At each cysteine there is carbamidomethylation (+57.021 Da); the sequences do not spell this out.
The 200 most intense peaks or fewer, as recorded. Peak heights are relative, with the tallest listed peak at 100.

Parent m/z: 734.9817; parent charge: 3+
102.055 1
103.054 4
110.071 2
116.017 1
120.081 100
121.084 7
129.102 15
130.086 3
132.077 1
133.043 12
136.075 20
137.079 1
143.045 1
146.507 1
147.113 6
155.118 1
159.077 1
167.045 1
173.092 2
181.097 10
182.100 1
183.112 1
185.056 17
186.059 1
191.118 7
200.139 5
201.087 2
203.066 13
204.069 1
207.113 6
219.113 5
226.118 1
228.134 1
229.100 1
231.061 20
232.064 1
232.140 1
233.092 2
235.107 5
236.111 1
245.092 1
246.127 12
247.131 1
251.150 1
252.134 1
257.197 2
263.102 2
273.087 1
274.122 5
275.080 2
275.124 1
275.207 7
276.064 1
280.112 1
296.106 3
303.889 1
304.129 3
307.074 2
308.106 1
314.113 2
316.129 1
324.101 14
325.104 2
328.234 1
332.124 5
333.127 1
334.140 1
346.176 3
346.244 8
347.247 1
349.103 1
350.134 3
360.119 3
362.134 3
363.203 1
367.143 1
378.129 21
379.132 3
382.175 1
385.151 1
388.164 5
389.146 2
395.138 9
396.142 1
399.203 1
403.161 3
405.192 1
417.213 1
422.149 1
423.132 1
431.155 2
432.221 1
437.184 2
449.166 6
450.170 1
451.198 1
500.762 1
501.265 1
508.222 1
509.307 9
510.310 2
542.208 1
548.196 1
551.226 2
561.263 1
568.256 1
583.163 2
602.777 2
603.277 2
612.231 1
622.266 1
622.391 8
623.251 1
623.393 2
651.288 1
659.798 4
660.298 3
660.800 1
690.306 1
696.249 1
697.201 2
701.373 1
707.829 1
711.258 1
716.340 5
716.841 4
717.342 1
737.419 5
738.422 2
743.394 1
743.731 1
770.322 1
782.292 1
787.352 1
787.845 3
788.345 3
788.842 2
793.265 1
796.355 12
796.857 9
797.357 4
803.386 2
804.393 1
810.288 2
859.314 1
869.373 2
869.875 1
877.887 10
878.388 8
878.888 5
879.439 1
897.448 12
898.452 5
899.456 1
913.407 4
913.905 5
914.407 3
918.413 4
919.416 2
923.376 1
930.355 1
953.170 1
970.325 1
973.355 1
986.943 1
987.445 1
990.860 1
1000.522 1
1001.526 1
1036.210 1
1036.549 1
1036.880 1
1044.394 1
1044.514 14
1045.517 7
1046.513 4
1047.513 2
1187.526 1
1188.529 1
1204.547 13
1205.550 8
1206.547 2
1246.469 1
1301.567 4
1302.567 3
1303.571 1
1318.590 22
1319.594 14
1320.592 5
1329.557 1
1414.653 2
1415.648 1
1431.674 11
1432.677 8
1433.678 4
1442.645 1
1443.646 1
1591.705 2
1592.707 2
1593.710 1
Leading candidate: DDFAYCLNCFCDLYAKK [confident, 99%]
Mods: only the fixed ones; Calculated monoisotopic mass: 2201.9220 Da; Matched intensity: 83%; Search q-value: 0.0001; From protein: Four and a half LIM domains protein 2 (FHL2, Q14192); Species: Homo sapiens; Measured neutral mass: 2201.923 Da; Residues the ladder does not order: none
Ions assigned: 120.081 is immonium F, 121.084 is immonium F isotope, 129.102 is y1-H2O, 130.086 is y1-NH3, 133.043 is immonium C(cam), 136.075 is immonium Y, 137.079 is immonium Y isotope, 147.113 is y1, 191.118 is internal FA-CO, 200.139 is internal AK, 203.066 is a2, 204.069 is a2 isotope, 207.113 is internal AY-CO, 219.113 is internal FA, 228.134 is internal LN, 231.061 is b2, 232.064 is b2 isotope, 235.107 is internal AY, 236.111 is internal AY isotope, 246.127 is internal CL-CO, 247.131 is internal CL-CO isotope, 257.197 is y2-H2O, 263.102 is internal DF, 274.122 is internal CL, 275.080 is internal NC, 275.124 is internal CL isotope, 275.207 is y2, 276.064 is internal CD, 280.112 is internal CF-CO, 296.106 is internal YC-CO, 308.106 is internal CF, 324.101 is internal YC, 325.104 is internal YC isotope, 328.234 is y3-H2O, 334.140 is internal DFA, 346.244 is y3, 347.247 is y3 isotope, 350.134 is a3, 360.119 is b3-H2O, 363.203 is internal YAK, 378.129 is b3, 379.132 is b3 isotope, 382.175 is internal FAY, 388.164 is internal CLN, 389.146 is internal CDL, 395.138 is internal AYC, 396.142 is internal AYC isotope, 422.149 is internal NCF, 423.132 is internal FCD, 431.155 is b4-H2O, 437.184 is internal YCL, 449.166 is b4, 450.170 is b4 isotope, 508.222 is internal AYCL, 509.307 is y4, 510.310 is y4 isotope, 542.208 is internal FAYC, 548.196 is internal CLNC, 551.226 is internal YCLN, 583.163 is internal CFCD, 602.777 is y9(2+), 603.277 is y9(2+) isotope, 612.231 is b5, 622.391 is y5, 623.393 is y5 isotope, 651.288 is y10-NH3(2+), 659.798 is y10(2+), 660.298 is y10(2+) isotope, 660.800 is y10(2+) 2nd isotope, 707.829 is y11-NH3(2+), 716.340 is y11(2+), 716.841 is y11(2+) isotope, 717.342 is y11(2+) 2nd isotope, 737.419 is y6, 738.422 is y6 isotope, 787.352 is y12-H2O(2+), 787.845 is y12-NH3(2+), 788.345 is y12-NH3(2+) isotope, 788.842 is y12-NH3(2+) 2nd isotope, 796.355 is y12(2+), 796.857 is y12(2+) isotope, 797.357 is y12(2+) 2nd isotope, 869.373 is y13-NH3(2+), 869.875 is y13-NH3(2+) isotope, 877.887 is y13(2+), 878.388 is y13(2+) isotope, 878.888 is y13(2+) 2nd isotope, 879.439 is y7-H2O, 897.448 is y7, 898.452 is y7 isotope, 899.456 is y7 2nd isotope, 913.407 is y14(2+), 913.905 is y14(2+) isotope, 914.407 is y14(2+) 2nd isotope, 986.943 is y15(2+), 987.445 is y15(2+) isotope, 1044.514 is y8, 1045.517 is y8 isotope, 1046.513 is y8 2nd isotope, 1047.513 is y8 3rd isotope, 1187.526 is y9-NH3, 1188.529 is y9-NH3 isotope, 1204.547 is y9, 1205.550 is y9 isotope, 1206.547 is y9 2nd isotope, 1301.567 is y10-NH3, 1302.567 is y10-NH3 isotope, 1303.571 is y10-NH3 2nd isotope, 1318.590 is y10, 1319.594 is y10 isotope, 1320.592 is y10 2nd isotope, 1414.653 is y11-NH3, 1415.648 is y11-NH3 isotope, 1431.674 is y11, 1432.677 is y11 isotope, 1433.678 is y11 2nd isotope, 1591.705 is y12, 1592.707 is y12 isotope, 1593.710 is y12 2nd isotope

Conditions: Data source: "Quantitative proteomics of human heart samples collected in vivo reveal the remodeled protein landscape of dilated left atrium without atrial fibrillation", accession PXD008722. The biological material was derived from Homo sapiens. Experimental condition: material: right atrium biopsy; clinical group: mitral valve regurgitation; fraction: 4. The proteins had been digested by trypsin. Recorded with HCD fragmentation (instrument: Q Exactive).